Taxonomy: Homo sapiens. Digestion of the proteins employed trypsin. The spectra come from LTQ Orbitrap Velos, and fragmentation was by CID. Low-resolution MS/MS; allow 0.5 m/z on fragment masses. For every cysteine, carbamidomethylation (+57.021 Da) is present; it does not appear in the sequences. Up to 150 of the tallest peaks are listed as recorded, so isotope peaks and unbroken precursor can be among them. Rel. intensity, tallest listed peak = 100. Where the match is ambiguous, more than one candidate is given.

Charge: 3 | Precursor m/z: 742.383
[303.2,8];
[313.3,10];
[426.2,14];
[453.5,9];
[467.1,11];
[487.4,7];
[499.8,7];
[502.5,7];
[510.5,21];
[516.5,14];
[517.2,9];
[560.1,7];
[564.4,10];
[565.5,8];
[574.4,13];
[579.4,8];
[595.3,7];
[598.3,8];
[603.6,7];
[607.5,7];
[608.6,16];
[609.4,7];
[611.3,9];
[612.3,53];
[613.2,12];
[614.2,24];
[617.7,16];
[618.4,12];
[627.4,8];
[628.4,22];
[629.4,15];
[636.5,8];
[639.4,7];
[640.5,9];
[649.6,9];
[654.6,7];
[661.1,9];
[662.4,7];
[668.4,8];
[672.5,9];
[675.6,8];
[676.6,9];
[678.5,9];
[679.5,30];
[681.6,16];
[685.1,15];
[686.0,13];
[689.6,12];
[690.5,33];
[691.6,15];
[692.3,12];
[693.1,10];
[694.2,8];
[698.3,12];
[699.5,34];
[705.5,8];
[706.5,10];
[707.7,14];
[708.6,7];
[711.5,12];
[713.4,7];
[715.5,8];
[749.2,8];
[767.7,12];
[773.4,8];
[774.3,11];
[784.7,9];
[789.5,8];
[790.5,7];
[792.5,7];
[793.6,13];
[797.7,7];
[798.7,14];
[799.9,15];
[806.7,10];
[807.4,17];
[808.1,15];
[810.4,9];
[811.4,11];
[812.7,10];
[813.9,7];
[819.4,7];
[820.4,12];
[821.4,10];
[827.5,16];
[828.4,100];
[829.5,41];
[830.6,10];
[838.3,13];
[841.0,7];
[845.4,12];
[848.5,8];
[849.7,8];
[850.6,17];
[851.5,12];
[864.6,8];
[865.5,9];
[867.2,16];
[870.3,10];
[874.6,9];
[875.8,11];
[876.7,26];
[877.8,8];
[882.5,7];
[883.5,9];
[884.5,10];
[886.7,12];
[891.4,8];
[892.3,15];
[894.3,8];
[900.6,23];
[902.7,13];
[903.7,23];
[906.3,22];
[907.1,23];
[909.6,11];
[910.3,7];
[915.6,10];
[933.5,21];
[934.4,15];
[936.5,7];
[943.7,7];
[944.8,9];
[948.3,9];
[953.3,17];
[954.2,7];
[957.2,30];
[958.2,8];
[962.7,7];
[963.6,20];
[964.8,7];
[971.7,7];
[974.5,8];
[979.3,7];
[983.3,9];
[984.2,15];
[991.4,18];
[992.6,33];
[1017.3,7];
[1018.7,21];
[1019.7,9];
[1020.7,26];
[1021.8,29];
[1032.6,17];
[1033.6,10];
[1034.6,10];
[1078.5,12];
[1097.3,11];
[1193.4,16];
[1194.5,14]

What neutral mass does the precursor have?
Mass (neutral) 2224.127 Da, computed as (m/z − 1.00728) × 3.

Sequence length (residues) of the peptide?
Residue count: 17.

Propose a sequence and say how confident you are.
LQER[+10.0083]PWLVDSYSEWLQR[+10.0083]
How sure: 0.99
Alternatives: none found

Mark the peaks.
  426.2 y3+
  574.4 b9++
  595.3 y4-NH3+
  612.3 y4+
  613.2 y4+ M+1
  690.5 b11-H2O++
  699.5 b11++
  807.4 b13++
  810.4 y6-H2O+
  811.4 y6-NH3+
  820.4 b6+
  828.4 y6+
  829.5 y6+ M+1
  900.6 b14++
  933.5 b7+
  934.4 b7+ M+1
  957.2 b15++
  991.4 y7+
  992.6 y15++
  1032.6 b8+
  1033.6 b8+ M+1
  1078.5 y8+

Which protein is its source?
4'-phosphopantetheine phosphatase (PANK4, Q9NVE7), residues 593 to 609.